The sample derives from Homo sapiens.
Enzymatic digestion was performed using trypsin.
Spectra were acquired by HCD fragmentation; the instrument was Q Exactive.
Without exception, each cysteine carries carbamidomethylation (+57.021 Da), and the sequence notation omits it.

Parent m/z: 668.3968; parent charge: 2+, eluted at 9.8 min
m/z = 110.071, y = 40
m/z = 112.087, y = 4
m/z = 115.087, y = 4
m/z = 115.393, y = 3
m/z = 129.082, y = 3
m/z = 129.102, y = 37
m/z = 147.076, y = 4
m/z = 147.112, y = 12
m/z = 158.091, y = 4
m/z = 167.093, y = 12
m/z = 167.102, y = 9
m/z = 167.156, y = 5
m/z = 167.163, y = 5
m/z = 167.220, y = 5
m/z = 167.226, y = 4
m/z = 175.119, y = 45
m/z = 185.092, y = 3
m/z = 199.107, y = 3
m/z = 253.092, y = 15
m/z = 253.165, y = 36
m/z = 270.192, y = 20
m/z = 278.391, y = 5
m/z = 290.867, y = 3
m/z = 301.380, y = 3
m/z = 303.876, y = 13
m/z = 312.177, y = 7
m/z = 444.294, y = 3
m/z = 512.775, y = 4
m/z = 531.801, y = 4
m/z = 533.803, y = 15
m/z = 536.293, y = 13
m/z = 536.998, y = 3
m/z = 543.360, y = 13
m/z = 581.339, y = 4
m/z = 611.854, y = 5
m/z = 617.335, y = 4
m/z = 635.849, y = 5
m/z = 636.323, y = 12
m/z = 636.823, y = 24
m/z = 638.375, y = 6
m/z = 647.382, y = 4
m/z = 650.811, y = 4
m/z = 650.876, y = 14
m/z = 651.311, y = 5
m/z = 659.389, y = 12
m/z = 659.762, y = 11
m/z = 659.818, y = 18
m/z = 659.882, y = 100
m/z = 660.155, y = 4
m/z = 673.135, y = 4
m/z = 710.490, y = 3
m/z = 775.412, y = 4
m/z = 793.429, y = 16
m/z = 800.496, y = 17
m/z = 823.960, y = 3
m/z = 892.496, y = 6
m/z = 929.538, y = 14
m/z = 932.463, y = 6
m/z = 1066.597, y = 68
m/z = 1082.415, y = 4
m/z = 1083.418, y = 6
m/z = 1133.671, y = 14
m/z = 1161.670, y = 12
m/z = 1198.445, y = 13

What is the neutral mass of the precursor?
1334.779 Da, calculated as (m/z − 1.00728) × 2.

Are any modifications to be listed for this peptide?
The answer is no.

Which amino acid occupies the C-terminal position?
Arginine (R).

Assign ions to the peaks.
y1 (175.119), y4 (444.294), y5 (543.360), y7 (800.496), y8 (929.538), y9 (1066.597), y9^2+ (533.803), y10^2+ (611.854), b2 (270.192), b4 (536.293), b6 (793.429), b7 (892.496), b9^2+ (531.801), b10 (1161.670), b10^2+ (581.339), y1-NH3 (158.091), b2-NH3 (253.165), b6-H2O (775.412), a10 (1133.671), precursor-H2O^2+ (659.389), precursor-NH3^2+ (659.882), Imm-H (110.071), Imm-R-NH3 (112.087)

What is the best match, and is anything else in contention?
LRHEKEVLGVR
Match probability: 99%

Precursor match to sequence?
Calc. m/z 668.3964, error +0.6 ppm.

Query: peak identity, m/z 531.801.
m/z 531.801 = b9^2+; the first 9 residues (LRHEKEVLG), charge 2+.

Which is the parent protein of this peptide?
GRIP1-associated protein 1 (GRIPAP1, Q4V328), residues 456 to 466.